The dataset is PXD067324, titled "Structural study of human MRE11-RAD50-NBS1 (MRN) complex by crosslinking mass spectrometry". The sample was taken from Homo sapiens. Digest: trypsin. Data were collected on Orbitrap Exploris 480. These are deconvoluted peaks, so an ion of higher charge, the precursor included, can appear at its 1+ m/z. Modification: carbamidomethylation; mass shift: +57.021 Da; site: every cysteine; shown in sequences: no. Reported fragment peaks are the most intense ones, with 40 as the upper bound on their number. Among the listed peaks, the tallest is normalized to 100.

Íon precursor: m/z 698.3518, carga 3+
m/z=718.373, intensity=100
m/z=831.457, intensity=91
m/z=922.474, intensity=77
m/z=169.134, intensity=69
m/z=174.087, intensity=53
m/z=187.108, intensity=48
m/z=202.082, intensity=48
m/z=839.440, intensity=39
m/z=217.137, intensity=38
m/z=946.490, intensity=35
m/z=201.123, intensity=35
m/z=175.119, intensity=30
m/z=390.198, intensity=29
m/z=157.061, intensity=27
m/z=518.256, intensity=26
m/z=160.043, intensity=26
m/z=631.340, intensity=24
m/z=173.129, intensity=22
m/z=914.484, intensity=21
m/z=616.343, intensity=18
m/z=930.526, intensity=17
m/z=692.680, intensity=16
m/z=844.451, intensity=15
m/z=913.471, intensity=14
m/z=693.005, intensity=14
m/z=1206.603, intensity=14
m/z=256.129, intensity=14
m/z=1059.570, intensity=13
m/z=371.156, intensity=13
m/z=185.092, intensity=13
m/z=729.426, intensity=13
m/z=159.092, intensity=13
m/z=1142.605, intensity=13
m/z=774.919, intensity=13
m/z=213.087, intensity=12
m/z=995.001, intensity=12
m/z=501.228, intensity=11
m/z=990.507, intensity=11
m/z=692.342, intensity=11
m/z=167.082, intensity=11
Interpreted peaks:
- y3, 390.198
- y4, 518.256
- y5, 631.340
- y6, 718.373
- y7, 831.457
- y8, 930.526
- y9, 1059.570
- y10, 1206.603
- y13++, 774.919
- y14++, 839.440
- y16++, 946.490
- b2, 202.082
- y4-NH3, 501.228
- y10-CH4SO, 1142.605
- y16-CH4SO++, 914.484
- a2, 174.087
- precursor-NH3+++, 692.680
- internal IS-CO, 173.129
- internal IS, 201.123
Putative peptide: NSN[+0.9840]VETLKM[+15.9949]EVISLQNEK (98%)
Modified residues: deamidation on N3 and oxidation on M9
Precursor mass error: -1.1 ppm
Bonds covered: 11 of 17
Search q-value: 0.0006
Source protein: DNA repair protein RAD50 (RAD50, Q92878)
Protein's organism: Homo sapiens
Observed mass: 2092.034 Da